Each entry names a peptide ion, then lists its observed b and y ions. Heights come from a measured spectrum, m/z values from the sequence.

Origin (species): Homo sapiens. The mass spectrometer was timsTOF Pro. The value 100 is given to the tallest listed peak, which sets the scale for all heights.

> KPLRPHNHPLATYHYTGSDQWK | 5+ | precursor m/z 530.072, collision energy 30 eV
	333.192 38 y2
	339.239 46 b3
	365.230 60 b6++
	411.193 100 y7++
	461.251 90 y3
	490.780 58 b8++
	495.340 50 b4
	539.307 63 b9++
	561.254 50 y9++
	576.278 51 y4
	642.786 19 y10++
	681.891 66 b12++
	693.310 9 y11++
	720.331 45 y6
	728.828 67 y12++
	729.452 50 b6
	785.370 59 y13++
	821.379 51 y7
	843.495 53 b7
	913.484 11 b15++
	959.448 49 y16++
	980.554 42 b8
	984.442 36 y8

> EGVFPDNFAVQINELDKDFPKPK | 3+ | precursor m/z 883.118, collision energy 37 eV
	286.140 61 b3
	308.694 47 y5++
	433.208 28 b4
	469.313 29 y4
	530.261 34 b5
	608.832 13 y10++
	616.382 37 y5
	645.288 18 b6
	722.396 22 y12++
	731.409 35 y6
	859.504 22 y7
	871.478 32 y15++
	1002.033 8 y17++
	1016.487 12 b18++
	1059.547 30 y18++
	1076.505 13 b10
	1087.615 23 y9
	1108.073 100 y19++
	1138.547 16 b20++
	1181.608 26 y20++
	1202.595 43 b21++
	1204.563 19 b11

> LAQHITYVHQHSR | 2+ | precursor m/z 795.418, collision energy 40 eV
	262.151 15 y2
	313.187 35 b3
	399.210 55 y3
	450.246 45 b4
	527.268 38 y4
	563.330 77 b5
	664.327 100 y5
	664.378 24 b6
	763.396 59 y6
	827.441 29 b7
	926.459 19 y7
	926.509 25 b8
	1027.507 68 y8
	1063.568 21 b9
	1140.591 64 y9
	1191.627 5 b10
	1277.650 9 y10
	1328.686 16 b11

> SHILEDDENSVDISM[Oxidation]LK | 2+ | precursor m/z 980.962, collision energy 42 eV
	225.098 84 b2
	260.197 51 y2
	338.182 100 b3
	407.232 31 y3
	451.266 70 b4
	494.264 54 y4
	580.309 50 b5
	607.348 39 y5
	695.336 30 b6
	722.375 41 y6
	821.444 62 y7
	908.476 13 y8
	1053.448 22 b9
	1140.480 19 b10
	1151.561 34 y10
	1239.549 45 b11
	1266.588 9 y11
	1381.615 18 y12
	1623.742 9 y14

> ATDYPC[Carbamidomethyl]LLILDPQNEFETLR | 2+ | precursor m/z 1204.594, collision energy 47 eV
	288.119 78 b3
	389.251 43 y3
	518.293 78 y4
	665.362 79 y5
	708.266 65 b6
	794.404 100 y6
	821.350 34 b7
	908.447 32 y7
	934.434 79 b8
	1036.506 44 y8
	1047.518 68 b9
	1133.559 40 y9
	1160.602 29 b10
	1248.585 62 y10
	1275.629 44 b11
	1361.670 54 y11
	1474.754 37 y12
	1700.922 90 y14

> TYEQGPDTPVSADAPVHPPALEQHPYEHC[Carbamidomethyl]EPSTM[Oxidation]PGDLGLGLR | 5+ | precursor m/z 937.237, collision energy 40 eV
	265.118 33 b2
	345.224 32 y3
	394.161 23 b3
	449.261 86 y9++
	515.330 61 y5
	522.219 100 b4
	522.779 41 y10++
	579.241 36 b5
	628.414 18 y6
	665.345 44 y13++
	743.441 27 y7
	791.321 29 b7
	800.462 28 y8
	892.368 16 b8
	897.515 50 y9
	1044.551 15 y10
	1072.991 28 y19++
	1088.490 25 b10
	1175.521 7 b11
	1329.683 7 y13
	1618.756 16 y15

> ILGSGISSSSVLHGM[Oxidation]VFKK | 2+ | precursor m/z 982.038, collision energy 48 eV
	227.175 59 b2
	284.197 48 b3
	371.229 17 b4
	422.276 24 y3
	428.250 100 b5
	521.345 58 y4
	541.334 38 b6
	628.366 22 b7
	668.380 57 y5
	715.398 44 b8
	725.401 41 y6
	862.460 43 y7
	975.544 23 y8
	988.531 50 b11
	1074.613 58 y9
	1101.615 34 b12
	1161.645 27 y10
	1238.674 27 b13
	1248.677 47 y11
	1295.695 48 b14
	1335.709 22 y12
	1422.741 9 y13
	1541.799 11 b16

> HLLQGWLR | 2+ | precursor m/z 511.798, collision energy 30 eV
	251.150 40 b2
	364.234 28 b3
	474.282 12 y3
	492.293 30 b4
	531.304 53 y4
	549.314 31 b5
	659.362 31 y5
	735.394 29 b6
	772.446 100 y6
	885.531 34 y7

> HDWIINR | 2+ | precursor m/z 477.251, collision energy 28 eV
	253.093 97 b2
	289.162 95 y2
	402.246 62 y3
	439.172 37 b3
	515.330 47 y4
	552.257 50 b4
	701.409 100 y5
	816.436 50 y6

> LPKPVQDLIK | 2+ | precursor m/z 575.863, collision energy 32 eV
	260.197 14 y2
	339.239 13 b3
	373.281 7 y3
	436.292 15 b4
	488.308 10 y4
	616.366 16 y5
	663.419 5 b6
	715.435 13 y6
	778.446 17 b7
	812.488 100 y7
	891.530 14 b8
	940.583 13 y8
	1004.614 22 b9
	1037.635 9 y9